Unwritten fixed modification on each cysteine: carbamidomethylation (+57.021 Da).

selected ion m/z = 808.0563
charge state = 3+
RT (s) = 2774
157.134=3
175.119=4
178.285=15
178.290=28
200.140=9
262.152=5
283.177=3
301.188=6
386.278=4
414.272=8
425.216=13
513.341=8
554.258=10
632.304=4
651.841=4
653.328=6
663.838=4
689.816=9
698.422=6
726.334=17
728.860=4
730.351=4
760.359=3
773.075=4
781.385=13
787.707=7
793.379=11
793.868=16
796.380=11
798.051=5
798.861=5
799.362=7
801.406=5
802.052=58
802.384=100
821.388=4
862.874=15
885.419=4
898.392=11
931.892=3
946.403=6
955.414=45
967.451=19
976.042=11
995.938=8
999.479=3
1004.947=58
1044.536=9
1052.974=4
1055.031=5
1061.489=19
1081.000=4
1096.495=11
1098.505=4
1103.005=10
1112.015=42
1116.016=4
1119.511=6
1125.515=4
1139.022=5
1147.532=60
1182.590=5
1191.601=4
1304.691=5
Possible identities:
  KATIVNAGSSDFLEGEQVEYSR, carrying a sodium ion in place of a proton (+21.982 Da) at an undetermined site: strong, 90%
Source protein: DNA-directed RNA polymerase subunit beta' (rpoC, P0A8T8); Neutral mass: 2421.147 Da
Assigned peaks: 175.119: y1, 200.140: b2, 262.152: y2, 283.177: b3-H2O, 301.188: b3, 386.278: a4, 414.272: b4, 425.216: y3, 513.341: b5, 554.258: y4, 653.328: y5, 689.816: y11^2+, 698.422: b7, 781.385: y6, 802.052: p-H2O^3+, 802.384: p-NH3^3+, 821.388: b16^2+, 862.874: y15^2+, 885.419: b17^2+, 898.392: y16^2+, 946.403: y17-H2O^2+, 955.414: y17^2+, 967.451: y8, 995.938: y18-H2O^2+, 999.479: b19^2+, 1004.947: y18^2+, 1044.536: b11, 1052.974: y19-NH3^2+, 1061.489: y19^2+, 1081.000: b20^2+, 1103.005: y20-H2O^2+, 1112.015: y20^2+, 1116.016: b21-NH3^2+, 1139.022: y21-NH3^2+, 1147.532: y21^2+, 1191.601: b12, 1304.691: b13

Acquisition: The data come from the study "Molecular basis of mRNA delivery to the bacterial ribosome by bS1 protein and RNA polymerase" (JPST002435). Sample organism: Escherichia coli. Conditions of this sample: fraction: peptide SEC fraction 8. Digest: trypsin. Fragmentation by HCD; spectra measured on Orbitrap Fusion Lumos.